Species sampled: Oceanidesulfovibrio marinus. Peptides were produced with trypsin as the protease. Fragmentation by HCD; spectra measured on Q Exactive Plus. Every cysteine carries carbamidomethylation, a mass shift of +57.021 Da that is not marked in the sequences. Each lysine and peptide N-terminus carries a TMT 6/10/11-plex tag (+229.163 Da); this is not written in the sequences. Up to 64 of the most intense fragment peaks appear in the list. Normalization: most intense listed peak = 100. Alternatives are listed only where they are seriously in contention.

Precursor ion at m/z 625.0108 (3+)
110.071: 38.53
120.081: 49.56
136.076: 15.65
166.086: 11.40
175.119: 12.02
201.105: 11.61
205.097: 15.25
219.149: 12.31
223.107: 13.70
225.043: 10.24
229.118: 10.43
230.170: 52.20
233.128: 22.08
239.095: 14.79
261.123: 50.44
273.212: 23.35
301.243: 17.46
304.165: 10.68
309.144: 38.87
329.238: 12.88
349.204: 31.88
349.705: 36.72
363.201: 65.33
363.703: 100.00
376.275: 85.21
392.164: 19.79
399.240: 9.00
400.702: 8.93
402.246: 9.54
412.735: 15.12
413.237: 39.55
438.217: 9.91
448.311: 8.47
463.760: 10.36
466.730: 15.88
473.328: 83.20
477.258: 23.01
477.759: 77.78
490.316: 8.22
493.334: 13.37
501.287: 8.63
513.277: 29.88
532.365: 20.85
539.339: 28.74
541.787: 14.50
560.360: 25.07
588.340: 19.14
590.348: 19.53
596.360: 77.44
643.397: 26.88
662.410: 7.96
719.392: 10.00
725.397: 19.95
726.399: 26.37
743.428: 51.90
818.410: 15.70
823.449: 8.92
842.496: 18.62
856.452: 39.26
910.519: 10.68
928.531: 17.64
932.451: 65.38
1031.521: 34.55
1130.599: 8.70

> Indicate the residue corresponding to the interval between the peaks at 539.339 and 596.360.
Between the peaks lies a gap of 57.021, matching glycine (G), for which the residue mass is 57.021.

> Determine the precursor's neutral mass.
1872.011 Da, i.e. (m/z − 1.00728) × 3.

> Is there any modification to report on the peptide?
Modifications to report: none.

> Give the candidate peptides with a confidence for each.
AAETTDGGVVFGYK
Certainty: high, 99%

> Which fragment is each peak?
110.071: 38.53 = none
120.081: 49.56 = F immonium
136.076: 15.65 = Y immonium
166.086: 11.40 = none
175.119: 12.02 = none
201.105: 11.61 = none
205.097: 15.25 = none
219.149: 12.31 = none
223.107: 13.70 = none
225.043: 10.24 = none
229.118: 10.43 = none
230.170: 52.20 = intact tag
233.128: 22.08 = none
239.095: 14.79 = none
261.123: 50.44 = none
273.212: 23.35 = a1
301.243: 17.46 = none
304.165: 10.68 = internal VFG
309.144: 38.87 = none
329.238: 12.88 = none
349.204: 31.88 = none
349.705: 36.72 = none
363.201: 65.33 = none
363.703: 100.00 = y4-17^2+
376.275: 85.21 = y1
392.164: 19.79 = none
399.240: 9.00 = none
400.702: 8.93 = none
402.246: 9.54 = none
412.735: 15.12 = none
413.237: 39.55 = y5-17^2+
438.217: 9.91 = none
448.311: 8.47 = none
463.760: 10.36 = none
466.730: 15.88 = none
473.328: 83.20 = none
477.258: 23.01 = none
477.759: 77.78 = none
490.316: 8.22 = none
493.334: 13.37 = none
501.287: 8.63 = b3
513.277: 29.88 = none
532.365: 20.85 = none
539.339: 28.74 = y2
541.787: 14.50 = none
560.360: 25.07 = none
588.340: 19.14 = none
590.348: 19.53 = none
596.360: 77.44 = y3
643.397: 26.88 = none
662.410: 7.96 = none
719.392: 10.00 = none
725.397: 19.95 = none
726.399: 26.37 = y4-17
743.428: 51.90 = y4
818.410: 15.70 = b6
823.449: 8.92 = none
842.496: 18.62 = y5
856.452: 39.26 = none
910.519: 10.68 = none
928.531: 17.64 = none
932.451: 65.38 = b8
1031.521: 34.55 = b9
1130.599: 8.70 = none